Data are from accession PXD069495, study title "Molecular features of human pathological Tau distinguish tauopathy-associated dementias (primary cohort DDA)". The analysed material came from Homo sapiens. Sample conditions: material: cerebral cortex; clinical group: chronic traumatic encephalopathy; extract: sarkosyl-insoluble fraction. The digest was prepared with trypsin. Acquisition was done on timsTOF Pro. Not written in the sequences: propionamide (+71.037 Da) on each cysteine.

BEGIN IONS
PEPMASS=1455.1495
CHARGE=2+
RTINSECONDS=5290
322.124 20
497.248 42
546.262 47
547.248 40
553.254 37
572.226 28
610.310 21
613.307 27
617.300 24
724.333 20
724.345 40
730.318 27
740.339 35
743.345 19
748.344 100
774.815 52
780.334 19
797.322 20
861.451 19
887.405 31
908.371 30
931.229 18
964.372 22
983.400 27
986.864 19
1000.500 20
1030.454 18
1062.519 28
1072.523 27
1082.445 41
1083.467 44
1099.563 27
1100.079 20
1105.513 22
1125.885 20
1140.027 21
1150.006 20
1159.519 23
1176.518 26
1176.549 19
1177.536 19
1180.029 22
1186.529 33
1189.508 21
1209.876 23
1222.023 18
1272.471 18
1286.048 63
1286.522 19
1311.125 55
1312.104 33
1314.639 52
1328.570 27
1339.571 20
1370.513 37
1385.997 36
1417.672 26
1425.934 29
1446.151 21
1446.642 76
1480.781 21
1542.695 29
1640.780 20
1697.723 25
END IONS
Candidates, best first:
* [-17.0265]-QEPLGSDSEGVNCLAYDEAIM[+15.9949]AQQDR 0.60
* something unlisted 0.40
Precursor neutral mass: 2908.284 Da
Marked peaks: [(1446.642, "parent-NH3^2"), (546.262, "y4"), (1082.445, "b11"), (908.371, "b9-H2O"), (983.400, "b10"), (617.300, "y5"), (1446.151, "parent-H2O^2"), (797.322, "b8")]